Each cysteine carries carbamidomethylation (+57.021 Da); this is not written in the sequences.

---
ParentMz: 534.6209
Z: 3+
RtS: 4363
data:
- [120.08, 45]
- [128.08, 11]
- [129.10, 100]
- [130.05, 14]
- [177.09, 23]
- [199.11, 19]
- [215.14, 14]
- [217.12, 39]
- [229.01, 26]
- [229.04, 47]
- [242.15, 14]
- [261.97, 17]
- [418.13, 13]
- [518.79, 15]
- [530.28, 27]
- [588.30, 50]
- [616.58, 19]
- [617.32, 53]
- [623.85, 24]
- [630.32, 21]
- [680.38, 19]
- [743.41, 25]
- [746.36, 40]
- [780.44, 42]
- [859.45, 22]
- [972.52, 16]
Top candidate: KLLDCLLESHRFA, 90%
Molecular formula: C71H116N20O20S; Calculated monoisotopic mass: 1600.8395 Da; Precursor mass error: +0.8 ppm; Backbone bonds with an ion: 5 of 12; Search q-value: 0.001; Taxon: Homo sapiens; Measured neutral mass: 1600.841 Da; Residues the ladder does not order: K1-C5, H10-A13
Annotation: y4+ (530.28), y5+ (617.32), y6+ (746.36), y7+ (859.45), y8+ (972.52), b5+ (630.32), b6+ (743.41), imm. F (120.08)

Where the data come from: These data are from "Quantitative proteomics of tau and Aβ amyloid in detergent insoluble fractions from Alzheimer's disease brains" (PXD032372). organism=Homo sapiens. Sample details: material: frontal cortex; clinical group: Alzheimer's disease. Digestion protease: Lys-N. The spectra come from Orbitrap Eclipse, and fragmentation was by HCD.